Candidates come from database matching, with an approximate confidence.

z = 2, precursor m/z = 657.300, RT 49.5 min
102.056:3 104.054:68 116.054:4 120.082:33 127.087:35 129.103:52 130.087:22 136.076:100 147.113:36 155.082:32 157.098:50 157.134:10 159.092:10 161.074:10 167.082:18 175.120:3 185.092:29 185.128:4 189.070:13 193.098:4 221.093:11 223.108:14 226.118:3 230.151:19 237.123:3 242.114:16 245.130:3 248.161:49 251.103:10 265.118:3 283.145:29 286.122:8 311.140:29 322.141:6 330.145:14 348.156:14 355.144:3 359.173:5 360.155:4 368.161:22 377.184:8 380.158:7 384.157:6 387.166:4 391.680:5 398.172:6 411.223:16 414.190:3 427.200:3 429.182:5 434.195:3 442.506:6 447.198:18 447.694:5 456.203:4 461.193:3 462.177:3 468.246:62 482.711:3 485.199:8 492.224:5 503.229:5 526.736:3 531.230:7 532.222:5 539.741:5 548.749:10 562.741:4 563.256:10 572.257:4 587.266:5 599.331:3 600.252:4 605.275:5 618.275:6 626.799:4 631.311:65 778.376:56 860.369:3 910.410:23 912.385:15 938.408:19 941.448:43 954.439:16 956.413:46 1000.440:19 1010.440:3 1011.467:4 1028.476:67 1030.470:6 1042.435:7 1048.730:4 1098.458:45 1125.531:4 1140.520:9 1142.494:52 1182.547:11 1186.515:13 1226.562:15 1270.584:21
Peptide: MGPSYFYGYTK [very strong, 99%]
Mods: none; Molecular formula: C63H84N12O17S; Monoisotopic mass: 1312.5798 Da; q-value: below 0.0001; From protein: ATP-dependent zinc metalloprotease FtsH (ftsH, A0A0B7GPU4); Residues the ladder does not order: none
Labelled peaks: M immonium at 104.054; F immonium at 120.082; internal-GP-CO at 127.087; y1-H2O+ at 129.103; y1-NH3+ at 130.087; Y immonium at 136.076; y1+ at 147.113; internal-GP at 155.082; internal-PS-CO at 157.098; a2+ at 161.074; internal-PS-H2O at 167.082; internal-PS at 185.092; b2+ at 189.070; internal-YG-CO at 193.098; internal-YG at 221.093; internal-SY-CO at 223.108; y2-H2O+ at 230.151; internal-YT-CO at 237.123; internal-GPS at 242.114; y2+ at 248.161; internal-SY at 251.103; internal-YT at 265.118; internal-YF-CO at 283.145; b3+ at 286.122; internal-YF at 311.140; internal-GYT at 322.141; internal-PSY-H2O at 330.145; internal-PSY at 348.156; b4-H2O+ at 355.144; internal-FYG at 368.161; internal-YGY at 384.157; internal-SYF at 398.172; y3+ at 411.223; y4+ at 468.246; y5+ at 631.311; y6+ at 778.376; y7+ at 941.448; y8+ at 1028.476; y9+ at 1125.531; y10+ at 1182.547

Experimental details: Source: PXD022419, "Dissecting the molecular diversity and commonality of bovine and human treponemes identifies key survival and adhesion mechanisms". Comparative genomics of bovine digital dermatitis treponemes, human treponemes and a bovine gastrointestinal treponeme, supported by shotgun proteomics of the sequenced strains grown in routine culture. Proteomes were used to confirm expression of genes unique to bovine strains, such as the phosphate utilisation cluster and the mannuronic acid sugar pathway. Recorded for this sample: material: cell pellet. The peptides come from proteins digested with trypsin. The mass spectrometer used for acquisition was Q Exactive.